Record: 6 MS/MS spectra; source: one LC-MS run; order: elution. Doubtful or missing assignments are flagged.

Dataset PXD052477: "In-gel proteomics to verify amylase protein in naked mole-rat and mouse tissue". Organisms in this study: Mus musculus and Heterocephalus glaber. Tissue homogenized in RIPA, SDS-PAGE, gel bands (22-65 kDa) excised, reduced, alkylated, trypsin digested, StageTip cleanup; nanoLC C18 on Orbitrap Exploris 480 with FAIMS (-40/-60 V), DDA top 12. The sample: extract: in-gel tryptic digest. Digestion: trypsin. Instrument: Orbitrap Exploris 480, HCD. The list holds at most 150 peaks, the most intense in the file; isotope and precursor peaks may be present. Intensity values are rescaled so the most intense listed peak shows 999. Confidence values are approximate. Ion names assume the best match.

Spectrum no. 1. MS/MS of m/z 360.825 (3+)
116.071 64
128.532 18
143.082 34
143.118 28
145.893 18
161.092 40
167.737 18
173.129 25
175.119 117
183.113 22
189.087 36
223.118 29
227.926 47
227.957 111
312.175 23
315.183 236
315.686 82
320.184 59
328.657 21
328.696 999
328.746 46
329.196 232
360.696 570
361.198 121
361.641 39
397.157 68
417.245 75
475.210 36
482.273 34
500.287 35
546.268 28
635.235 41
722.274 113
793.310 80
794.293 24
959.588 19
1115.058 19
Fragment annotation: y1 175.119 | y5 722.274 | y6 793.310 | y6++ 397.157 | y4 635.235 | a2 161.092 | b2 189.087 | y3 475.210 | y2 312.175
Putative IDs:
1. STVASC(cam)M(diox)HR - probable

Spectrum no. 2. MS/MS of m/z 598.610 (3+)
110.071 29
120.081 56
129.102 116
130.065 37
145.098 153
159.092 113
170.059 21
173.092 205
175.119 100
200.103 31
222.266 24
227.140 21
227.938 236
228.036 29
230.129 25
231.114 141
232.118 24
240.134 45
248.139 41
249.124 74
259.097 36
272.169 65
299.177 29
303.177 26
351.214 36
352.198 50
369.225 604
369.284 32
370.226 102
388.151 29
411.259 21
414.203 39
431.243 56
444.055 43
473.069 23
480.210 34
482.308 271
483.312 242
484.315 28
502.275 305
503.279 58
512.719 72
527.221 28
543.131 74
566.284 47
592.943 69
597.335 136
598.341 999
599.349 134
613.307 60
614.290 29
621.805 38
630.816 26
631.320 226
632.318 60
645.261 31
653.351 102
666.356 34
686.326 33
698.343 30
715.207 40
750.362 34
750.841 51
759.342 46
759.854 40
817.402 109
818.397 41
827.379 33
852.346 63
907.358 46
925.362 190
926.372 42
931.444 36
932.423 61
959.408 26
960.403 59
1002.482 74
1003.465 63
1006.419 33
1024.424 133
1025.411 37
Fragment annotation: y4 502.275 | y5 631.320 | W immonium 159.092 | y6 817.402 | y1 175.119 | precursor-NH3+++ 592.943 | y8 1003.465 | y7 932.423 | y5-H2O 613.307 | y5 isotope 632.318 | b8-NH3 960.403 | y4 isotope 503.279 | y3 431.243 | F immonium 120.081 | y12-H2O++ 750.841 | y9++ 566.284 | a2 248.139 | y12++ 759.854 | y3-NH3 414.203 | y10-H2O++ 621.805 | b8-H2O++ 480.210 | y11-H2O++ 686.326 | b5-H2O 645.261 | y5-NH3 614.290 | b3-NH3 388.151 | b8-H2O 959.408 | y2 303.177 | y10++ 630.816
Putative IDs:
1. QFEEEKAN(deam)WEAQQR - probable

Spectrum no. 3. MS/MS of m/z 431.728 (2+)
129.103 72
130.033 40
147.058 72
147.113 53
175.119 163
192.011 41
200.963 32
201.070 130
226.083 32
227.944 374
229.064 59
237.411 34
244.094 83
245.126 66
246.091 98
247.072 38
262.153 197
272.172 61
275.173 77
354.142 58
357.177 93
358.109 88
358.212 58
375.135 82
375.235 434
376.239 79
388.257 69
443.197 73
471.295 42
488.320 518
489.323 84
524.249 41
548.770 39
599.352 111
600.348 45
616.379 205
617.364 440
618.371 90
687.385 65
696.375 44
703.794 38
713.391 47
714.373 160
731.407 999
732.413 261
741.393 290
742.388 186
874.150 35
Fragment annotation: y6 731.407 | y4 488.320 | y5 617.364 | y3 375.235 | y6 isotope 732.413 | y2 262.153 | y1 175.119 | y6-NH3 714.373 | y5-H2O 599.352 | b2 246.091 | internal NQ(deam)L 357.177 | y5 isotope 618.371 | b3-NH3 358.109 | y4 isotope 489.323 | internal NQ(deam) 244.094 | b3 375.135 | y3 isotope 376.239 | y2-NH3 245.126 | b2-NH3 229.064 | y3-NH3 358.212 | y6-H2O 713.391 | y4-NH3 471.295
Putative IDs:
1. MNQ(deam)LLSR - confident

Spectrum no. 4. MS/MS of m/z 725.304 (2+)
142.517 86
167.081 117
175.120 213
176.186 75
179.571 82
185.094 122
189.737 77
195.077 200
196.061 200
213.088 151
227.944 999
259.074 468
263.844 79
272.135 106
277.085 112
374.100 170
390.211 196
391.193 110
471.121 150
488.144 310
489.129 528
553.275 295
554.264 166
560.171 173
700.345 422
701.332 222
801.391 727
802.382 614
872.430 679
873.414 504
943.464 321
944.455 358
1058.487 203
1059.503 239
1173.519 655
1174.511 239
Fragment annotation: y6 801.391 | y7 872.430 | y10 1173.519 | b4-H2O 489.129 | b2-H2O 259.074 | y5 700.345 | y8 943.464 | y4 553.275 | y1 175.120 | y9 1058.487 | y3 390.211 | b5-H2O 560.171 | b3-H2O 374.100 | b2-CH4SO 213.088 | b2 277.085 | y2-NH3 272.135
Putative IDs:
1. EM(ox)N(deam)DAATFYTNR - probable

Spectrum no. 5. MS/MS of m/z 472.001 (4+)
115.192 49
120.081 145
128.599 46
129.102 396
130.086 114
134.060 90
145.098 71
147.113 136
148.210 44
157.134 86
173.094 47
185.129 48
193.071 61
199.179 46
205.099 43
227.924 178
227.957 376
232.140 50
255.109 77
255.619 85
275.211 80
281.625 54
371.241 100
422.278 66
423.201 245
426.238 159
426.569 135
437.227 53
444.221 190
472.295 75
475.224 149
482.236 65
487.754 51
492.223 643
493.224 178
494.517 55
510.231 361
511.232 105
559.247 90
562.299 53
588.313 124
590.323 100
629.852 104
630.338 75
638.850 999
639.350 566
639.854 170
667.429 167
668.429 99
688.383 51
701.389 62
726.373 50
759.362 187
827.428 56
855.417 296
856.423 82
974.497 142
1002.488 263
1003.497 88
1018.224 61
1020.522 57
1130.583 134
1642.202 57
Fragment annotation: y10++ 638.850 | b6-H2O 492.223 | y10++ isotope 639.350 | y1-H2O 129.102 | b6 510.231 | b5-H2O 423.201 | b6-H2O isotope 493.224 | y10++ 2nd isotope 639.854 | y10+++ 426.238 | F immonium 120.081 | y1 147.113 | y10+++ isotope 426.569 | y1-NH3 130.086 | b6 isotope 511.232 | y10-H2O++ 629.852 | internal LRT 371.241 | y9++ 590.323 | y2 275.211 | b3-H2O 255.109 | y10-NH3++ 630.338 | y3 422.278 | a6 482.236 | y11++ 688.383
Putative IDs:
1. QSGPAS(-h2o)VPLRTEEEFKK - possible
2. QS(-h2o)GPASVPLRTEEEFKK - unlikely
Localization is not certain.

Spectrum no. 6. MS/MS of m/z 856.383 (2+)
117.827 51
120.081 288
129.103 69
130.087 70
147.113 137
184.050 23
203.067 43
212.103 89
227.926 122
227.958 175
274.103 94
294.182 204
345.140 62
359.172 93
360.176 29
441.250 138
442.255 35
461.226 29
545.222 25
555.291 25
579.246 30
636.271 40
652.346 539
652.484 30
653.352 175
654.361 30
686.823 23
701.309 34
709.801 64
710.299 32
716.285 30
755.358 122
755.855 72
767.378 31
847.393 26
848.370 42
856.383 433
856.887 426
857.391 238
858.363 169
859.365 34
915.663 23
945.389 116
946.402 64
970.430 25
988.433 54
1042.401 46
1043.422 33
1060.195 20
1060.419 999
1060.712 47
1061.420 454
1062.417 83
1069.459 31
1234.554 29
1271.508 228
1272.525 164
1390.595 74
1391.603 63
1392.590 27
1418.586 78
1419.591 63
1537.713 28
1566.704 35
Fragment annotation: b10 1060.419 | y5 652.346 | b10 isotope 1061.420 | precursor++ 856.383 | precursor++ isotope 856.887 | F immonium 120.081 | precursor++ 2nd isotope 857.391 | b12 1271.508 | y2 294.182 | y5 isotope 653.352 | y3 441.250 | y1 147.113 | y13++ 755.358 | b9 945.389 | b3 274.103 | internal PNF 359.172 | internal PN 212.103 | b10 2nd isotope 1062.417 | b13 1418.586 | a13 1390.595 | y13++ isotope 755.855 | y1-NH3 130.087 | y1-H2O 129.103 | b13++ 709.801 | a13 isotope 1391.603 | b13 isotope 1419.591 | b4 345.140 | b10-H2O 1042.401 | b2 203.067 | y3 isotope 442.255 | b13++ isotope 710.299 | y6 767.378 | b11++ 579.246 | y5 2nd isotope 654.361 | internal PNF isotope 360.176 | y4 555.291 | b6 545.222
Putative IDs:
1. SDAAAEREDDPNFFK - confident